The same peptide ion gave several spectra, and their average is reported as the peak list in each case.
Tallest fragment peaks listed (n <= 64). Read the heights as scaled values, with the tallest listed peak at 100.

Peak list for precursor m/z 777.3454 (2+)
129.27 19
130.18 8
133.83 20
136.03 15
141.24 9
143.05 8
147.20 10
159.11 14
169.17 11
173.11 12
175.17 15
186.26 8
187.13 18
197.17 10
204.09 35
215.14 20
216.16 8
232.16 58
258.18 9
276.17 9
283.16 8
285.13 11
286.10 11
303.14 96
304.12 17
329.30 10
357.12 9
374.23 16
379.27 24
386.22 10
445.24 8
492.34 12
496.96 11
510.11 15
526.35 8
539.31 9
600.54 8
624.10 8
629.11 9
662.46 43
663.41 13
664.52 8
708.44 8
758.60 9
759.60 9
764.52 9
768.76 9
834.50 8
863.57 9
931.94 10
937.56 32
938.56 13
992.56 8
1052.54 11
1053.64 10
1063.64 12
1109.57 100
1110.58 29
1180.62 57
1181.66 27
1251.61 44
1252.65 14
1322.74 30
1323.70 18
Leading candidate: C(cam)AAAAGDC(cam)DGLLFGR (99%)
Modified residues: carbamidomethylation on C1 and carbamidomethylation on C8
Elemental formula: C63H100N20O22S2
Monoisotopic mass: 1552.6762 Da
Intensity explained: 63%
Order not fixed by the main ion series: C1-A2, C8-D9, G10-L11, F13-G14
Fragment annotation: y1+ at 175.17, y3+ at 379.27, y4+ at 492.34, y6+ at 662.46, y8+ at 937.56, y9+ at 1052.54, y10+ at 1109.57, y11+ at 1180.62, y12+ at 1251.61, y13+ at 1322.74, b3+ at 303.14, b4+ at 374.23, b5+ at 445.24, b3-H2O+ at 285.13, a2+ at 204.09, y2-NH3+ or b2-NH3+ at 215.14, y2+ or b2+ at 232.16, y6+ 13C at 663.41, y8+ 13C at 938.56, y10+ 13C at 1110.58, y11+ 13C at 1181.66, y12+ 13C at 1252.65, y13+ 13C at 1323.70

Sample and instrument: The origin of the sample is Zea mays. Peptide fragmentation: HCD. Fragment tolerance: 0.5 m/z.